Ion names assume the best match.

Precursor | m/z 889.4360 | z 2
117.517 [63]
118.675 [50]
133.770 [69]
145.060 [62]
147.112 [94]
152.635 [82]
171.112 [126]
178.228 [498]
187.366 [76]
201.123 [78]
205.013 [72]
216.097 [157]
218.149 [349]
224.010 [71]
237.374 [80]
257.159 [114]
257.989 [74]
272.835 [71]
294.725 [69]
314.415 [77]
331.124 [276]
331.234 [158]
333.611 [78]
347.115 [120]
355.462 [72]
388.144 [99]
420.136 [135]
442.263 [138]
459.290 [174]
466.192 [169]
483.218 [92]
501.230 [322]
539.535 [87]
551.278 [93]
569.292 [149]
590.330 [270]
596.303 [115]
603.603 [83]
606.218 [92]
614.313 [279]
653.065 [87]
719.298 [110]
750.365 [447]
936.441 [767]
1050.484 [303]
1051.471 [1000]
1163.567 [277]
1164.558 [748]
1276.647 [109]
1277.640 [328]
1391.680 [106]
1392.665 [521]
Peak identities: y1 +K 147.112, y2 +A 218.149, y3 +I 331.234, y4 +Q 459.290, y5 +M 590.330, y6 +C(+57.02) 750.365, y7 +W 936.441, y8 +N(+0.98) 1051.471, y9 +L 1164.558, y10 +L 1277.640, y11 +D 1392.665, b2 +LG 171.112, b5 +SQD 501.230, b6 +L 614.313, y2-NH3 201.123, y4-NH3 442.263, b5-H2O 483.218, b6-H2O 596.303, int. GS 145.060, int. SQ 216.097, int. SQD 331.124, int. WC(+57.02) 347.115, int. GSQD 388.144, int. C(+57.02)MQ 420.136, int. WC(+57.02)MQ 606.218
Rank 1: LGSQDLLN(+0.98)WC(+57.02)MQIAK (0.98)
Chemical formula: C77H124N20O24S2
Precursor mass error: +2.0 ppm
Backbone bonds with an ion: 12 of 14
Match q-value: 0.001
Source protein: Receptor tyrosine-protein kinase erbB-2 (ERBB2, P04626)
Residues: 817-831
Protein's organism: Homo sapiens
Residues whose order the peaks leave open: L1-G2, S3-Q4

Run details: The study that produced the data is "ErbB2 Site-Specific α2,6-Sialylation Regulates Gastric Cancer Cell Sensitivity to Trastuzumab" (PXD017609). The sample was sourced from Homo sapiens. Conditions of this sample: material: ErbB2 immunoprecipitate, gel band. The proteins underwent trypsin digestion. The instrument in this experiment was Orbitrap Fusion; ions were fragmented by HCD.